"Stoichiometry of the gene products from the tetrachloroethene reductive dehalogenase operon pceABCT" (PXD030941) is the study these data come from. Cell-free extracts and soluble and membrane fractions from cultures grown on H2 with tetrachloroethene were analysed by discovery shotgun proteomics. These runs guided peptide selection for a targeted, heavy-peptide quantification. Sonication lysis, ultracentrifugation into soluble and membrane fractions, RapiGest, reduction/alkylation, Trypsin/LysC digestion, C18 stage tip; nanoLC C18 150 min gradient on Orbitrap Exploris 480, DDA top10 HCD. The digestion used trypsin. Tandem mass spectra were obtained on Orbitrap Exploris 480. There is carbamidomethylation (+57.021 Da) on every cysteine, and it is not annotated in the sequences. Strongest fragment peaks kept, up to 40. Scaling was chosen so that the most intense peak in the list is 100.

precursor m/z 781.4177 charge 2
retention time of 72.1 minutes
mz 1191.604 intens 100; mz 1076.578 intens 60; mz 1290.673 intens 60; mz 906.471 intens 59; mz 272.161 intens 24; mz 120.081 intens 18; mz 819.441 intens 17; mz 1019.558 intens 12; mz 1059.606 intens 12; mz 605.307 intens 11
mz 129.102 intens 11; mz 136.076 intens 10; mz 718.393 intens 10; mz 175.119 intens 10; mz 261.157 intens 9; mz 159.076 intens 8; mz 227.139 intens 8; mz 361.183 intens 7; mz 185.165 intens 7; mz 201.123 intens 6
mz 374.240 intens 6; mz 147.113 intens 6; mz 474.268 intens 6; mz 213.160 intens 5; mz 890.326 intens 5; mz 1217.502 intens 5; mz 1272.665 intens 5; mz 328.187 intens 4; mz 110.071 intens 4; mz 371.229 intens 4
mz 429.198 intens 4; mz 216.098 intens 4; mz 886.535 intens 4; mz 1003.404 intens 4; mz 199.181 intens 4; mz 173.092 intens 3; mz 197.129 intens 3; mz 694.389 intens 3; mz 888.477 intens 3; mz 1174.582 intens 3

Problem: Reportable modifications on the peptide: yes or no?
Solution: Negative.

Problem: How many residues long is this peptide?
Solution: It has 15 residues.

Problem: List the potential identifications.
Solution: {"SAIVDGLSTLMLGER": 0.99}

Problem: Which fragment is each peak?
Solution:
  159.076 b2
  175.119 y1
  185.165 internal-IV-CO
  201.123 internal-LS
  213.160 internal-IV
  272.161 b3
  328.187 internal-IVD
  361.183 y3
  371.229 b4
  474.268 y4
  605.307 y5
  718.393 y6
  819.441 y7
  906.471 y8
  1019.558 y9
  1076.578 y10
  1174.582 y11-NH3
  1191.604 y11
  1272.665 y12-H2O
  1290.673 y12

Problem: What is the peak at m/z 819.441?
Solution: It is y7 at m/z 819.441: the last 7 residues (TLMLGER), charge 1+.